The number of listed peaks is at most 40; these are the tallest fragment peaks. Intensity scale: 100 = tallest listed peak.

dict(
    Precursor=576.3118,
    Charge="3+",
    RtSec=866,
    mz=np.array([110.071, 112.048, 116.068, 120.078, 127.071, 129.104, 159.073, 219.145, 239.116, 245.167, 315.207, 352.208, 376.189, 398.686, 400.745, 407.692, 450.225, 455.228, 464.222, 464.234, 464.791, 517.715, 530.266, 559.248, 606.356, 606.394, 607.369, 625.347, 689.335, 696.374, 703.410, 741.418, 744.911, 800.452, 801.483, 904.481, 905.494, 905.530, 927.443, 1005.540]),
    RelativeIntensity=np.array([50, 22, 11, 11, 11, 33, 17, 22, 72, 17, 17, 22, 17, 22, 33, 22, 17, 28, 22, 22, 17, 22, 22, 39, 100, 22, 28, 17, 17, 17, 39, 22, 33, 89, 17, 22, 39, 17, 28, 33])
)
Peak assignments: 606.36 [y6], 800.45 [y8], 239.12 [b2], 110.07 [Imm-H], 703.41 [y7], 744.91 [y14++], 455.23 [b8-H2O++], 927.44 [b8], 352.21 [y7++], 398.69 [b7-H2O++], 407.69 [b7++], 464.23 [b8++], 530.27 [b5], 315.21 [y3], 696.37 [y13++]
ID: HTPPPHM(ox)IPPPPPPAK - confident
Formula: C81H123N21O19S
Monoisotopic mass: 1725.9025 Da
Mass error: +6.4 ppm
Intensity explained: 52%
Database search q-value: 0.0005

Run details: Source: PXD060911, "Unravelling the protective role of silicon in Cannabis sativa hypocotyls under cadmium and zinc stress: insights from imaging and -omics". Taxon: Cannabis sativa. Cleaved with trypsin. How were the spectra acquired? On TripleTOF 6600, using CID.